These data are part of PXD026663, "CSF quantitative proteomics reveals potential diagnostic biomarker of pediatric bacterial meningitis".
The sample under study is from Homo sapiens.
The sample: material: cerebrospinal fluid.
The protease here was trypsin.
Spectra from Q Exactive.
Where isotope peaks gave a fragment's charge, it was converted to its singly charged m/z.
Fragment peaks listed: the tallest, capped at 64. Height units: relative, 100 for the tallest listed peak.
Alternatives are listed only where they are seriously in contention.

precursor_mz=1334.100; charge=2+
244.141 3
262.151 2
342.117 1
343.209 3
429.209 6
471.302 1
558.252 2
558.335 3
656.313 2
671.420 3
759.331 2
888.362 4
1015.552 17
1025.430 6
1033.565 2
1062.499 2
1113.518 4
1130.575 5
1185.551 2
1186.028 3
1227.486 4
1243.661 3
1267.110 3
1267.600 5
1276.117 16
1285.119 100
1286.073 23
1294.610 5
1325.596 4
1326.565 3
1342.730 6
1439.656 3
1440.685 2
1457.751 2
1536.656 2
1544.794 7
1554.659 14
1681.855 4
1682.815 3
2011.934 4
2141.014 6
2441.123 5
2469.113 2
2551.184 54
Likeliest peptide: KANDESNEHSDVIDSQELSKVS(ph)R
Confidence: very strong
Chemical formula: C104H172N33O47P; Calculated mass: 2666.1821 Da; Explained intensity: 66%; Cleavages seen: 11 of 22; Protein: Osteopontin (SPP1, P10451); Position in protein: 249-271; Observed mass: 2666.185 Da
Fragment assignments:
244.141 3 y2-H3PO4
262.151 2 ?
342.117 1 y2
343.209 3 y3-H3PO4
429.209 6 b4
471.302 1 y4-H3PO4
558.252 2 b5
558.335 3 y5-H3PO4
656.313 2 y5
671.420 3 y6-H3PO4
759.331 2 b7
888.362 4 b8
1015.552 17 y9-H3PO4
1025.430 6 b9
1033.565 2 ?
1062.499 2 ?
1113.518 4 y9
1130.575 5 y10-H3PO4
1185.551 2 y21-H3PO4++
1186.028 3 ?
1227.486 4 b11
1243.661 3 y11-H3PO4
1267.110 3 ?
1267.600 5 ?
1276.117 16 ?
1285.119 100 prec-H3PO4++
1286.073 23 ?
1294.610 5 ?
1325.596 4 prec-NH3++
1326.565 3 b12
1342.730 6 y12-H3PO4
1439.656 3 b13
1440.685 2 y12
1457.751 2 y13-H3PO4
1536.656 2 b14-H2O
1544.794 7 y14-H3PO4
1554.659 14 b14
1681.855 4 y15-H3PO4
1682.815 3 ?
2011.934 4 y18-H3PO4
2141.014 6 y19-H3PO4
2441.123 5 y22-H3PO4
2469.113 2 ?
2551.184 54 ?